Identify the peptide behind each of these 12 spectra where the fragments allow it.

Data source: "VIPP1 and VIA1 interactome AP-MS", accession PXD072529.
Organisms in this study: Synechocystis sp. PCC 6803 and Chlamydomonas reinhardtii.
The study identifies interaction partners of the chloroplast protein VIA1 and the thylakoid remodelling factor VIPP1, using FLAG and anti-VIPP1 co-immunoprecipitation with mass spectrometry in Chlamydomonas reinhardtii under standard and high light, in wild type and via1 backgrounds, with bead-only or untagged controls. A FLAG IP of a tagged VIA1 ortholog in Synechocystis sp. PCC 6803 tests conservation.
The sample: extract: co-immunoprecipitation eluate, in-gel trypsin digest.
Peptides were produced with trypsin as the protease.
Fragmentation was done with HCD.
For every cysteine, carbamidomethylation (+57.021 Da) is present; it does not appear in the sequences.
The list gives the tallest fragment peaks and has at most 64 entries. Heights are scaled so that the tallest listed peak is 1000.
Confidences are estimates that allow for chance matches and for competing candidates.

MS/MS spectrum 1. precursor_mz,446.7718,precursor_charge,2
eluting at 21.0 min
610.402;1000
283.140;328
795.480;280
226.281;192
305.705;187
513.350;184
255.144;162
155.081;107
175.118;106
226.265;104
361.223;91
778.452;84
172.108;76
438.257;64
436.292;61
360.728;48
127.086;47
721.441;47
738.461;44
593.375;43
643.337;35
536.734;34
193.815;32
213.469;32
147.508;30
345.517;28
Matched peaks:
| m/z | ion |
|---|---|
| 175.12 | y1+ |
| 513.35 | y4+ |
| 610.40 | y5+ |
| 305.71 | y5++ |
| 738.46 | y6+ |
| 795.48 | y7+ |
| 155.08 | b2+ |
| 283.14 | b3+ |
| 593.38 | y5-NH3+ |
| 361.22 | y6-NH3++ |
| 778.45 | y7-NH3+ |
| 127.09 | a2+ |
| 255.14 | a3+ |
| 438.26 | prec-NH3++ |
| 436.29 | PPLK internal |
Peptide: PGQPPLKR
Confidence: 99%
Other contenders: none in contention

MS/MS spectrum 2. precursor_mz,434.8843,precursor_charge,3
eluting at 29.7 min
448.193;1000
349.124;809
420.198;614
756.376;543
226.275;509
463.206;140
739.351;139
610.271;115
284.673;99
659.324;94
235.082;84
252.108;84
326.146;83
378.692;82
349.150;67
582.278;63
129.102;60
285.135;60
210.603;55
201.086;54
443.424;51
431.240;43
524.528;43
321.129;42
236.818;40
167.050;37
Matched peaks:
| m/z | ion |
|---|---|
| 431.24 | y3+ |
| 659.32 | y5+ |
| 756.38 | y6+ |
| 378.69 | y6++ |
| 252.11 | b2+ |
| 349.12 | b3+ |
| 448.19 | b4+ |
| 129.10 | y1-H2O+ |
| 739.35 | y6-NH3+ |
| 235.08 | b2-NH3+ |
| 321.13 | a3+ |
| 420.20 | a4+ |
| 285.14 | HF internal |
| 326.15 | PNN internal |
| 463.21 | PNNH internal |
| 610.27 | PNNHF internal |
Peptide: HNN[Ammonia-loss]VVPNNHFK
Confidence: 65%
Other contenders: HN[Ammonia-loss]NVVPNNHFK (confidence 10%)
The site of the modification is ambiguous.

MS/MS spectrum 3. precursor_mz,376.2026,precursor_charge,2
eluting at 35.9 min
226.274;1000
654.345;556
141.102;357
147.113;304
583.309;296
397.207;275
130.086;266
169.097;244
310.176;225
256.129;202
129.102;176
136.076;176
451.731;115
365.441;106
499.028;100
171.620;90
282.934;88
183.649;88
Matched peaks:
| m/z | ion |
|---|---|
| 147.11 | y1+ |
| 310.18 | y2+ |
| 397.21 | y3+ |
| 583.31 | y5+ |
| 654.35 | y6+ |
| 169.10 | b2+ |
| 256.13 | b3+ |
| 129.10 | y1-H2O+ |
| 130.09 | y1-NH3+ |
| 141.10 | a2+ |
| 136.08 | imm. Y |
Peptide: PASVSYK
Confidence: 99%
Other contenders: none in contention

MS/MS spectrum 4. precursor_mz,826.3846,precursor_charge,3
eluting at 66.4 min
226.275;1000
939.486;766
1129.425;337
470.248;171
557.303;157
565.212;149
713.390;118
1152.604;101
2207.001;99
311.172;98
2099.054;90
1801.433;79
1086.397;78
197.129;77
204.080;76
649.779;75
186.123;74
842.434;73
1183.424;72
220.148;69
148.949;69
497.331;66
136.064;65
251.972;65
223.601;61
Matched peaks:
| m/z | ion |
|---|---|
| 557.30 | y5+ |
| 713.39 | y7+ |
| 842.43 | y8+ |
| 939.49 | y9+ |
| 470.25 | y9++ |
| 1152.60 | y11+ |
| 1129.43 | b11+ |
| 565.21 | b11++ |
| 204.08 | a2+ |
| 197.13 | PV internal |
| 311.17 | PVN internal |
Peptide: CASDDAHGTVDPVNVPEGVPVGER
Confidence: 90%
Other contenders: none in contention

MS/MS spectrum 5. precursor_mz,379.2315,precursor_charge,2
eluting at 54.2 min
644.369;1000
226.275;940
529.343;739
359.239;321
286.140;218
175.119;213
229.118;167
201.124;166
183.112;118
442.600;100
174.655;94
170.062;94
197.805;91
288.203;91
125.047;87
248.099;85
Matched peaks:
| m/z | ion |
|---|---|
| 175.12 | y1+ |
| 288.20 | y2+ |
| 359.24 | y3+ |
| 529.34 | y5+ |
| 644.37 | y6+ |
| 229.12 | b2+ |
| 286.14 | b3+ |
| 201.12 | a2+ |
Peptide: LN[Deamidated]GIALR
Confidence: 98%
Other contenders: none in contention

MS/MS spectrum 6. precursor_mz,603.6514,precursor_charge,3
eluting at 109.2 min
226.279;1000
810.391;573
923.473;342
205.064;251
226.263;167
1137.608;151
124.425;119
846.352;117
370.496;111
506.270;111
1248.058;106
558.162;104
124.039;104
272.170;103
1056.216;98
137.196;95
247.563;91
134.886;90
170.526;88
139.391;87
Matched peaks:
| m/z | ion |
|---|---|
| 272.17 | y2+ |
| 506.27 | y4+ |
| 810.39 | y6+ |
| 923.47 | y7+ |
| 1137.61 | y9+ |
| 205.06 | b2+ |
Peptide: GM[Oxidation]LTGPVTILNW[Trp->Kynurenin]SFPR
Confidence: 40%
Other contenders: none in contention

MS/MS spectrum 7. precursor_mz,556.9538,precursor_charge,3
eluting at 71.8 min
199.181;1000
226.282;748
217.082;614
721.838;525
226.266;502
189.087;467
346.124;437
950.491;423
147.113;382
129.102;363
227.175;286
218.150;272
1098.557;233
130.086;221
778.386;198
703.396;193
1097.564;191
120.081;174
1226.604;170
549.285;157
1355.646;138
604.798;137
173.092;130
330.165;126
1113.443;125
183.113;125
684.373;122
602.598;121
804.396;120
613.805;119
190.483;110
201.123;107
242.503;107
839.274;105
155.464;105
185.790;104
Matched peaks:
| m/z | ion |
|---|---|
| 147.11 | y1+ |
| 218.15 | y2+ |
| 703.40 | y6+ |
| 950.49 | y8+ |
| 1097.56 | y9+ |
| 549.29 | y9++ |
| 1226.60 | y10+ |
| 613.81 | y10++ |
| 1355.65 | y11+ |
| 721.84 | y12++ |
| 778.39 | y13++ |
| 227.18 | b2+ |
| 129.10 | y1-H2O+ |
| 130.09 | y1-NH3+ |
| 201.12 | y2-NH3+ |
| 604.80 | y10-H2O++ |
| 199.18 | a2+ |
| 189.09 | SE-CO internal |
| 217.08 | SE internal |
| 330.17 | LSE internal |
| 346.12 | SEE internal |
| 120.08 | imm. F |
| 1098.56 | y9+ 13C |
Peptide: ILSEEFGW[Trp->Kynurenin]DKEIAK
Confidence: 90%
Other contenders: none in contention

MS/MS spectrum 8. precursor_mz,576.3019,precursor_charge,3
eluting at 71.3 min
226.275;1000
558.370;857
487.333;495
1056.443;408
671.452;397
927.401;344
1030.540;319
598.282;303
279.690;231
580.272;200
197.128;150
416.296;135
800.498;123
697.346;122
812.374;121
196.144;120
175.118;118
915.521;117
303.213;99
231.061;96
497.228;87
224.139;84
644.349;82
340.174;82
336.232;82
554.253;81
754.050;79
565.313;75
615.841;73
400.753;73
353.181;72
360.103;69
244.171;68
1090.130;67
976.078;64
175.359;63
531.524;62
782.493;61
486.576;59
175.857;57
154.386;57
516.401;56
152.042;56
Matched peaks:
| m/z | ion |
|---|---|
| 175.12 | y1+ |
| 303.21 | y2+ |
| 416.30 | y3+ |
| 487.33 | y4+ |
| 244.17 | y4++ |
| 558.37 | y5+ |
| 279.69 | y5++ |
| 671.45 | y6+ |
| 336.23 | y6++ |
| 800.50 | y7+ |
| 400.75 | y7++ |
| 915.52 | y8+ |
| 1030.54 | y9+ |
| 565.31 | y10++ |
| 615.84 | y11++ |
| 644.35 | y12++ |
| 497.23 | b5+ |
| 598.28 | b6+ |
| 697.35 | b7+ |
| 812.37 | b8+ |
| 927.40 | b9+ |
| 1056.44 | b10+ |
| 782.49 | y7-H2O+ |
| 224.14 | b2-H2O+ |
| 353.18 | b3-H2O+ |
| 580.27 | b6-H2O+ |
| 231.06 | DD internal |
| 360.10 | DDE internal |
Peptide: QLES[Dehydrated]GTVDDELAALKR
Confidence: 40%
Other contenders: QLE[Dehydrated]SGTVDDELAALKR (confidence 40%)
The site of the modification is ambiguous.

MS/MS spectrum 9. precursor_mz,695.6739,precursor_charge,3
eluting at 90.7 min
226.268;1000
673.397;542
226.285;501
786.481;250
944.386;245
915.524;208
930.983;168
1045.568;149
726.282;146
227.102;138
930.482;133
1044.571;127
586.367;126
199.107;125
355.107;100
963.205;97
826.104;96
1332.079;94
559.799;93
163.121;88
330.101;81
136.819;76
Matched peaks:
| m/z | ion |
|---|---|
| 586.37 | y5+ |
| 673.40 | y6+ |
| 786.48 | y7+ |
| 915.52 | y8+ |
| 1044.57 | y9+ |
| 355.11 | b3+ |
| 726.28 | b7+ |
| 944.39 | b9+ |
| 1045.57 | y9+ 13C |
Peptide: CPN[Ammonia-loss]AGKDFAPEEISAQVLR
Confidence: 35%
Other contenders: none in contention

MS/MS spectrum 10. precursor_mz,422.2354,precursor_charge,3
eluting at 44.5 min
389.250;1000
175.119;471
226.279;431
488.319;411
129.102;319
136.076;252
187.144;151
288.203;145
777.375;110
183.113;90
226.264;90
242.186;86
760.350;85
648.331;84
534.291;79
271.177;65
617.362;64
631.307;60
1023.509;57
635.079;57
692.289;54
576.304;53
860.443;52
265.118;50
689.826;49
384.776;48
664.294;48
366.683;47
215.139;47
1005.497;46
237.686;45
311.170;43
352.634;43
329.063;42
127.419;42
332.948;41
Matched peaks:
| m/z | ion |
|---|---|
| 175.12 | y1+ |
| 288.20 | y2+ |
| 389.25 | y3+ |
| 488.32 | y4+ |
| 617.36 | y5+ |
| 860.44 | y7+ |
| 1023.51 | y8+ |
| 576.30 | y9++ |
| 242.19 | b2+ |
| 534.29 | b4+ |
| 648.33 | b5+ |
| 777.38 | b6+ |
| 271.18 | y2-NH3+ |
| 1005.50 | y8-H2O+ |
| 631.31 | b5-NH3+ |
| 760.35 | b6-NH3+ |
| 187.14 | TL-CO internal |
| 215.14 | TL internal |
| 136.08 | imm. Y |
Peptide: LKYENEVTLR
Confidence: 75%
Other contenders: none in contention

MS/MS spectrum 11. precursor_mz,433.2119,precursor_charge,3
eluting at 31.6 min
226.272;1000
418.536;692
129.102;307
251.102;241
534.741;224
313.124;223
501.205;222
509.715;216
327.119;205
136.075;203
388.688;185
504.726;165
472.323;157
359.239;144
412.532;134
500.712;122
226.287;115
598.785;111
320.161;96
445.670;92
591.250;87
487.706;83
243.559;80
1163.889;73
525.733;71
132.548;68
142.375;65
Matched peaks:
| m/z | ion |
|---|---|
| 359.24 | y3+ |
| 472.32 | y4+ |
| 320.16 | y5++ |
| 388.69 | y6++ |
| 534.74 | y8++ |
| 598.79 | y9++ |
| 525.73 | y8-H2O++ |
| 136.08 | imm. Y |
Peptide: TKYEHELALR, carrying a calcium ion in place of two protons (+37.947 Da) at an undetermined site
Confidence: 90%
Other contenders: none in contention

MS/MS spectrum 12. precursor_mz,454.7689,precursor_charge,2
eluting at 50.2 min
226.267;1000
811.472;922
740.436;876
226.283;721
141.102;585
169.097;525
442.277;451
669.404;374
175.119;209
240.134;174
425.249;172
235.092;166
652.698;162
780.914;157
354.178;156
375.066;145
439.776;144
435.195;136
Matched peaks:
| m/z | ion |
|---|---|
| 175.12 | y1+ |
| 442.28 | y4+ |
| 669.40 | y6+ |
| 740.44 | y7+ |
| 811.47 | y8+ |
| 169.10 | b2+ |
| 240.13 | b3+ |
| 354.18 | b4+ |
| 425.25 | y4-NH3+ |
| 141.10 | a2+ |
Peptide: PAANLPGLR
Confidence: 99%
Other contenders: none in contention